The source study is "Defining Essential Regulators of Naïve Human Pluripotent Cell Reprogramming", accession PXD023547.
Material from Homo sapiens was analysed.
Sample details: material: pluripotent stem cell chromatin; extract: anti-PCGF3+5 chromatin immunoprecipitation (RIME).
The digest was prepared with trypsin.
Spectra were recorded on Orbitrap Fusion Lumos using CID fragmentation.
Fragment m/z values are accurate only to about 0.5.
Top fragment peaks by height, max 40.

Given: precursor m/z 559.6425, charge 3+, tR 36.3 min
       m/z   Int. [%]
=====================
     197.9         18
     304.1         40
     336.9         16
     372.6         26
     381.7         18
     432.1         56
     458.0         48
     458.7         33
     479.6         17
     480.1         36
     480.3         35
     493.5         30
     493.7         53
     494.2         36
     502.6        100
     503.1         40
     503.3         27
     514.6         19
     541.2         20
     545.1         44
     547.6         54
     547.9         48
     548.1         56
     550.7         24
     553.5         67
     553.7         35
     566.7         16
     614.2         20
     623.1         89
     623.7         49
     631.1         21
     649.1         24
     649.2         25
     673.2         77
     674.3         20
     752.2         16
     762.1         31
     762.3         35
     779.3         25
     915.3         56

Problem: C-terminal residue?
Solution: Arginine (R).

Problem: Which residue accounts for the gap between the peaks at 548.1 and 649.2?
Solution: Difference 101.1, in line with threonine (T) (residue mass 101.0).

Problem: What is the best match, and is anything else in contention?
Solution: {"[+304.2071]-GGETIK[+114.0317]QLQER": 0.90}

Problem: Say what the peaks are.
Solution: 304.1 is y2 | 336.9 is y5²⁺ | 372.6 is b5-H2O²⁺ | 381.7 is b5²⁺ | 432.1 is y3 | 458.0 is y6²⁺ | 493.5 is b6-H2O²⁺ | 502.6 is b6²⁺ | 514.6 is y7²⁺ | 545.1 is y4 | 548.1 is b3 | 553.5 is prec-H2O³⁺ | 566.7 is b7²⁺ | 614.2 is b8-H2O²⁺ | 623.1 is b8²⁺ | 631.1 is b4-H2O | 649.2 is b4 | 673.2 is y5 | 674.3 is y5+i | 752.2 is b10²⁺ | 762.3 is b5 | 915.3 is y6

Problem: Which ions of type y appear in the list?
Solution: y2, y3, y4, y5, y6 and y7.

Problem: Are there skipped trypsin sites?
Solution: Count: 0.